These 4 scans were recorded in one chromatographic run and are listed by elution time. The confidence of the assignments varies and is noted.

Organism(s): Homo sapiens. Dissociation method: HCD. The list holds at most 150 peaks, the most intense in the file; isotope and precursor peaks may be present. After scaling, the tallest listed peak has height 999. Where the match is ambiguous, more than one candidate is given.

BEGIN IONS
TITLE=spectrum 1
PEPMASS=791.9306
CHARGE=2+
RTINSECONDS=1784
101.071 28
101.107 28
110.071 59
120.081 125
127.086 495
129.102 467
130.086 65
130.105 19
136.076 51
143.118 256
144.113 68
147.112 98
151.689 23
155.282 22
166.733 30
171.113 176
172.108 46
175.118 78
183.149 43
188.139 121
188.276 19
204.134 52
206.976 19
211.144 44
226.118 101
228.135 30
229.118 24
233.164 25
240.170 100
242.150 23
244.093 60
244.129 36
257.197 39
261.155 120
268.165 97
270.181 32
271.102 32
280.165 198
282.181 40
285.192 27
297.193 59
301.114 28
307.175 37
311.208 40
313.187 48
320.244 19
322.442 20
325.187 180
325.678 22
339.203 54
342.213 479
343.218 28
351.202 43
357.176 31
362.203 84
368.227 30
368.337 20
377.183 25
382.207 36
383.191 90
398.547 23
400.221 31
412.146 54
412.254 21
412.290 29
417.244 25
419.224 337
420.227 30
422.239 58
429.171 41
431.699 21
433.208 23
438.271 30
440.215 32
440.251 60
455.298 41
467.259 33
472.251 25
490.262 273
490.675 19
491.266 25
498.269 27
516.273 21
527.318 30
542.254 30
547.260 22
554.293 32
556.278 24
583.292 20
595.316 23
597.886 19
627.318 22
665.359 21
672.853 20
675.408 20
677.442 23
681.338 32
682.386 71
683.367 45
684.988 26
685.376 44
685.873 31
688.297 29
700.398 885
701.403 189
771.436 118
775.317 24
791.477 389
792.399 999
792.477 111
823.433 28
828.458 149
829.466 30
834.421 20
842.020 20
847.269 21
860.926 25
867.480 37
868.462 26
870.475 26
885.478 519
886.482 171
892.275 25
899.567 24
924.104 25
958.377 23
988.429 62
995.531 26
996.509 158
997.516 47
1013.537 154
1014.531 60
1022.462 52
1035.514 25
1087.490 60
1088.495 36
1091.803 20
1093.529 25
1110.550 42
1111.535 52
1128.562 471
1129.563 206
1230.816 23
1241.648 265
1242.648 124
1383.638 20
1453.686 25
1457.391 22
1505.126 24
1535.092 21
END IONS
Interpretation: [+43.0058]-GIKLDQGGAPLAGTNK, 95%; else GIK[+43.0058]LDQGGAPLAGTNK, 5%
The fragments leave the site open.
Error: -0.5 ppm | Bonds covered: 13 of 15
Interpreted peaks under the best match: 101.071 (immonium Q), 101.107 (immonium K), 129.102 (y1-H2O), 130.086 (y1-NH3), 130.105 (y1-H2O iso1), 147.112 (y1), 183.149 (int PL-CO), 211.144 (int PL), 226.118 (int GAP), 229.118 (int LD), 242.150 (int LAG), 244.093 (int DQ), 244.129 (y2-NH3), 261.155 (y2), 282.181 (int APL), 301.114 (int DQG), 325.187 (b3-NH3), 339.203 (int GAPL), 342.213 (b3), 343.218 (b3 iso1), 357.176 (int LDQ), 362.203 (y3), 419.224 (y4), 420.227 (y4 iso1), 438.271 (b4-NH3), 440.251 (int PLAGT), 455.298 (b4), 472.251 (y5-H2O), 490.262 (y5), 491.266 (y5 iso1), 498.269 (y11-H2O 2+), 554.293 (int PLAGTN), 556.278 (y12-NH3 2+), 682.386 (y7-H2O), 683.367 (y7-NH3), 685.376 (y14 2+), 685.873 (y14 2+ iso1), 700.398 (y7), 701.403 (y7 iso1), 771.436 (y8), 828.458 (y9), 829.466 (y9 iso1), 885.478 (y10), 886.482 (y10 iso1), 995.531 (y11-H2O), 996.509 (y11-NH3), 997.516 (y11-NH3 iso1), 1013.537 (y11), 1014.531 (y11 iso1), 1110.550 (y12-H2O), 1111.535 (y12-NH3), 1128.562 (y12), 1129.563 (y12 iso1), 1241.648 (y13), 1242.648 (y13 iso1)

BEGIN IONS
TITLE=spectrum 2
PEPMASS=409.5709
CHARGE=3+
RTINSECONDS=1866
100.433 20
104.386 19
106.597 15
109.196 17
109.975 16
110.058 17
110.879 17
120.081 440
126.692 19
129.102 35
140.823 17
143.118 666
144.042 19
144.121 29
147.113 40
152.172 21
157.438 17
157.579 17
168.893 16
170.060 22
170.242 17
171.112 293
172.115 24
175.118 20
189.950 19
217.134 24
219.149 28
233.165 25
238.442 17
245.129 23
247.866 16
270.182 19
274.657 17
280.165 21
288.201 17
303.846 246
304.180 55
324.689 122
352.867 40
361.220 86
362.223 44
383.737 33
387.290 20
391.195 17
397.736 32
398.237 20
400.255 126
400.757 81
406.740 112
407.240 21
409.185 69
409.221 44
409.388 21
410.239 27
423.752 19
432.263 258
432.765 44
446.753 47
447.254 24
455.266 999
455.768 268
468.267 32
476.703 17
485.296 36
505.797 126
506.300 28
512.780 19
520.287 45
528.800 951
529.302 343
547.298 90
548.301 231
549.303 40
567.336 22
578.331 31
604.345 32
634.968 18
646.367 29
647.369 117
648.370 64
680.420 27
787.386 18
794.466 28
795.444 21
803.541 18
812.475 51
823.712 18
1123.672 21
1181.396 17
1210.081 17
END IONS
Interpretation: unassigned

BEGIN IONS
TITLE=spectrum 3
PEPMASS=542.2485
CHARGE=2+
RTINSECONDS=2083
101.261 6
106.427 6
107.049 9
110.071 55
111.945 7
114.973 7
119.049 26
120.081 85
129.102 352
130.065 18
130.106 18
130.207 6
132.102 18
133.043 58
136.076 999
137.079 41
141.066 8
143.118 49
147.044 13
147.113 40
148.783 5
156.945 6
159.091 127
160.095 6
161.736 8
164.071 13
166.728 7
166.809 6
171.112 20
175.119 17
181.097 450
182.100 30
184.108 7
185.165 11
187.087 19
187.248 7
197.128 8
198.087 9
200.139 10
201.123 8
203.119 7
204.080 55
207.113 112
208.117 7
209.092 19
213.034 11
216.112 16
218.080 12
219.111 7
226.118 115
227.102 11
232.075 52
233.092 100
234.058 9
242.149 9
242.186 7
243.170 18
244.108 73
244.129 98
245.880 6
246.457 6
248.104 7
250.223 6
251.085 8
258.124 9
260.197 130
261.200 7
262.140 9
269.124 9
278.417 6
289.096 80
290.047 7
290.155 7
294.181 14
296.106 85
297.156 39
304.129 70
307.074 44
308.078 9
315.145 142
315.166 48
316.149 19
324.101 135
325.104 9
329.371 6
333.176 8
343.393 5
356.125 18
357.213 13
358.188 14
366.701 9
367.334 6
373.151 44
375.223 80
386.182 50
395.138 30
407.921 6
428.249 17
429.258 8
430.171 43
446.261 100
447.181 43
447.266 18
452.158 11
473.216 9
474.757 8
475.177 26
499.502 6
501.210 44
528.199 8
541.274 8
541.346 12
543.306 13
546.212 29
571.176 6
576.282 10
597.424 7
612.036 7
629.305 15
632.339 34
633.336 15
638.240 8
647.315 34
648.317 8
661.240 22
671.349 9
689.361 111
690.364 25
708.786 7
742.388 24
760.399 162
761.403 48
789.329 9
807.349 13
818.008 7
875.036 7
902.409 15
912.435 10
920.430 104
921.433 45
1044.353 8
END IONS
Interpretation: YC[+57.0215]AGWADKI, 99%
Error: -2.8 ppm | Bonds covered: 8 of 8
Interpreted peaks: 132.102 (y1), 133.043 (immonium C(cam)), 136.076 (immonium Y), 137.079 (immonium Y iso1), 159.091 (immonium W), 160.095 (immonium W iso1), 204.080 (int C[+57.0215]A-CO), 216.112 (int GW-CO), 232.075 (int C[+57.0215]A), 242.186 (y2-H2O), 243.170 (y2-NH3), 244.108 (int GW), 244.129 (int DK), 258.124 (int WA), 260.197 (y2), 261.200 (y2 iso1), 289.096 (int C[+57.0215]AG), 296.106 (a2), 315.145 (int AGW), 315.166 (int ADK), 316.149 (int AGW iso1), 324.101 (b2), 325.104 (b2 iso1), 357.213 (y3-H2O), 373.151 (int WAD), 375.223 (y3), 386.182 (int AGWA), 395.138 (b3), 428.249 (y4-H2O), 430.171 (int GWAD), 446.261 (y4), 447.266 (y4 iso1), 452.158 (b4), 475.177 (int C[+57.0215]AGW), 632.339 (y5), 638.240 (b5), 671.349 (y6-H2O), 689.361 (y6), 690.364 (y6 iso1), 742.388 (y7-H2O), 760.399 (y7), 761.403 (y7 iso1), 920.430 (y8), 921.433 (y8 iso1)

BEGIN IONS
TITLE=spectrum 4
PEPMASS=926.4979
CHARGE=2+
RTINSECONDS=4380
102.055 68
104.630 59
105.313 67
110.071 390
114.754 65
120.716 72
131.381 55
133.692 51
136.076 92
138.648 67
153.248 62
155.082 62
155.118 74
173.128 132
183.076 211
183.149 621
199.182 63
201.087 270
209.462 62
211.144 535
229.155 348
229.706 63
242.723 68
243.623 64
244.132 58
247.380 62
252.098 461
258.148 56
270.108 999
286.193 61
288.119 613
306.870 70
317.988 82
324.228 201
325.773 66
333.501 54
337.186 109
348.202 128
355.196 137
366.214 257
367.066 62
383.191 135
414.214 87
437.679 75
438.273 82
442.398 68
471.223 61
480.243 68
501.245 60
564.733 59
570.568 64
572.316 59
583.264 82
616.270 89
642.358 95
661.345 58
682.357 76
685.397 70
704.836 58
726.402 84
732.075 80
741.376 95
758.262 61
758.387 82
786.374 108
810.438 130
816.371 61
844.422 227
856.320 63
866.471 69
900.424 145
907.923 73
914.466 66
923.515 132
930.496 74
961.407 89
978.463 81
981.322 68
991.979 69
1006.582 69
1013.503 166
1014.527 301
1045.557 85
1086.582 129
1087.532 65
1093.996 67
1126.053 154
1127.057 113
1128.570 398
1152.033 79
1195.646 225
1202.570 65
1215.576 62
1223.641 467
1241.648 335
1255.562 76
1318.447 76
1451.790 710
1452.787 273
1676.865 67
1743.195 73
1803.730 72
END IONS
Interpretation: EASIPIINGLSDLYHPI, 99%
Error: +1.9 ppm | Bonds covered: 10 of 16
Interpreted peaks: 102.055 (a1), 110.071 (immonium H), 136.076 (immonium Y), 183.076 (b2-H2O), 201.087 (b2), 211.144 (y2-H2O), 229.155 (y2), 270.108 (b3-H2O), 288.119 (b3), 324.228 (int IPI), 348.202 (y3-H2O), 366.214 (y3), 383.191 (b4-H2O), 414.214 (int LYH), 438.273 (int PIIN), 480.243 (b5-H2O), 642.358 (y5), 726.402 (y13 2+), 844.422 (y7), 1014.527 (y9), 1128.570 (y10), 1223.641 (y11-H2O), 1241.648 (y11), 1451.790 (y13), 1452.787 (y13 iso1)